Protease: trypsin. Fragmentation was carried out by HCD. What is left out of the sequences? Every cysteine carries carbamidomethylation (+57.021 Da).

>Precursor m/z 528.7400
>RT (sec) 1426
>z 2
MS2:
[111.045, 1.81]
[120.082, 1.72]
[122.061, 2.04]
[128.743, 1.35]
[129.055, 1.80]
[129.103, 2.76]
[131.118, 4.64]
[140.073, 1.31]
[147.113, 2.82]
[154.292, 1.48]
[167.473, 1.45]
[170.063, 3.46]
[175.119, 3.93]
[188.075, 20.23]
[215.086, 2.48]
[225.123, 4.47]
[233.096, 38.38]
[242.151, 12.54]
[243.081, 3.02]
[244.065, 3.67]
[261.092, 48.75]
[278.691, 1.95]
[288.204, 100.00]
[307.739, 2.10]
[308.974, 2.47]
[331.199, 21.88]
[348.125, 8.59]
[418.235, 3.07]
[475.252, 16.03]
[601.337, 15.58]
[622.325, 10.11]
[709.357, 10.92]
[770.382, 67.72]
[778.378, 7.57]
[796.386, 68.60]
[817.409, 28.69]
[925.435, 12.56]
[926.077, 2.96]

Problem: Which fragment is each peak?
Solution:
* 147.113 = y1+
* 331.199 = y3+
* 418.235 = y4+
* 475.252 = y5+
* 622.325 = y6+
* 709.357 = y7+
* 796.386 = y8+
* 925.435 = y9+
* 261.092 = b2+
* 348.125 = b3+
* 129.103 = y1-H2O+
* 778.378 = y8-H2O+
* 243.081 = b2-H2O+
* 233.096 = a2+
* 120.082 = imm. F

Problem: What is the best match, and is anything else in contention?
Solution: MESSFGSPSK (prob. 99%)

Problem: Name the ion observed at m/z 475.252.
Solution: The ion y5+ accounts for m/z 475.252: the last 5 residues (GSPSK), charge 1+.

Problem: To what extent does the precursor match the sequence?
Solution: From the calculated m/z, 528.7370, an error of +5.8 ppm follows.

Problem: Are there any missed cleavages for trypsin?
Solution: Zero missed sites.

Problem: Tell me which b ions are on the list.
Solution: b2 and b3.